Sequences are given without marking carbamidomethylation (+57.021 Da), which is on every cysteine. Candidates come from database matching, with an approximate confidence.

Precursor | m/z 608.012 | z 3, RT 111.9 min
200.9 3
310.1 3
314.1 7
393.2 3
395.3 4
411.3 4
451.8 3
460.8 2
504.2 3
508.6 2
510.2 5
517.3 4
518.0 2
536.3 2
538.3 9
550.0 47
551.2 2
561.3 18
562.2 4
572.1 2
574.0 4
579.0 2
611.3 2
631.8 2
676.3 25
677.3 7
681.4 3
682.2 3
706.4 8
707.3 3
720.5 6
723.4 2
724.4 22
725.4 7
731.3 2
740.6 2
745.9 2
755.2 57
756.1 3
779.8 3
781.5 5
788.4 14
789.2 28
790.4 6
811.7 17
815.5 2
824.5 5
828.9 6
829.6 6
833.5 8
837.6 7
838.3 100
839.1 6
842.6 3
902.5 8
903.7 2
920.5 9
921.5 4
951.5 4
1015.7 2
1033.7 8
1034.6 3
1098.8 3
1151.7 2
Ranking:
1. AELPVTIPVIIDGKEVE (very strong, 99%)
Formula: C83H140N18O27 | Calculated monoisotopic mass: 1821.0135 Da | Explained intensity: 67% | Bonds covered: 12 of 16 | Protein match: Probable delta-1-pyrroline-5-carboxylate dehydrogenase (SPBC24C6.04, O74766) | Protein positions: 39-55 | Observed mass: 1821.014 Da | Order not shown by the fragments: A1-E2, P4-V5, P8-V9, K14-E15
Assignments:
314.1 → b3
393.2 → b4-18
460.8 → b9^2
504.2 → y4
510.2 → b5
517.3 → b10^2
550.0 → y10^2
561.3 → y5
562.2 → y5 13C
611.3 → b6
676.3 → y6
677.3 → y6 13C
724.4 → b7
725.4 → b7 13C
755.2 → y14^2
788.4 → b15^2
811.7 → y15^2
838.3 → b16^2
920.5 → b9
921.5 → b9 13C
1033.7 → b10
1034.6 → b10 13C

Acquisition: The biological material was derived from Schizosaccharomyces pombe OY26. Sample conditions: strain: oy26; material: whole cell lysate; extract: in-gel digest with GluC. The digesting enzyme was Glu-C. Instrument used: LTQ Orbitrap Elite. Fragmentation used: CID. Fragment m/z values are accurate only to about 0.5.